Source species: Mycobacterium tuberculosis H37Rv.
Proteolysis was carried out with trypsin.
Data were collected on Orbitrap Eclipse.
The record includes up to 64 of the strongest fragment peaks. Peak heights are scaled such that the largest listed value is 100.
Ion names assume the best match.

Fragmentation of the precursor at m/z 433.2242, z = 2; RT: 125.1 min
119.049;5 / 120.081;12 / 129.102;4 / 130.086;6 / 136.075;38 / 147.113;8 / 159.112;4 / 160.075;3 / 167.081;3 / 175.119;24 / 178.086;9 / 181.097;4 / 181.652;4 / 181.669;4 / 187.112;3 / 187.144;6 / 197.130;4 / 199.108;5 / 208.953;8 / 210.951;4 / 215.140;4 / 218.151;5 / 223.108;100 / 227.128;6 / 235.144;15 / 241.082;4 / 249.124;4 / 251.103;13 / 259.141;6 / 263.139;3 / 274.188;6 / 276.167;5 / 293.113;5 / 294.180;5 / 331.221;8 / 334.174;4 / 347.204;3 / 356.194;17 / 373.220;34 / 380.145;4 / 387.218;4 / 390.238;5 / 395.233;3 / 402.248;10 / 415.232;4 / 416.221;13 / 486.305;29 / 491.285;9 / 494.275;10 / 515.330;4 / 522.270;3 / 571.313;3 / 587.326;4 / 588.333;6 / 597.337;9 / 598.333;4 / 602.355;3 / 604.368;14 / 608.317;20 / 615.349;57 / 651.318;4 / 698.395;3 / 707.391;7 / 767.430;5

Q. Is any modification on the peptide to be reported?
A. Negative.

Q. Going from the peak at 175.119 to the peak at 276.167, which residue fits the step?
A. Gap of 101.048 observed, consistent with residue mass 101.048 for threonine (T).

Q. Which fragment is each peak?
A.
ion	m/z
Imm-Y	136.075
y1	175.119
internal PT-H2O	181.097
internal PT	199.108
a2	223.108
y4-NH3++	235.144
b2	251.103
y2-NH3	259.141
y2	276.167
internal YE	293.113
y3-NH3	356.194
y3	373.220
b3	380.145
y4	486.305
y5-H2O	597.337
y5	615.349

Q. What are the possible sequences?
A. SYELPTR, 99%

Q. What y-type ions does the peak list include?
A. y1, y2, y3, y4 and y5.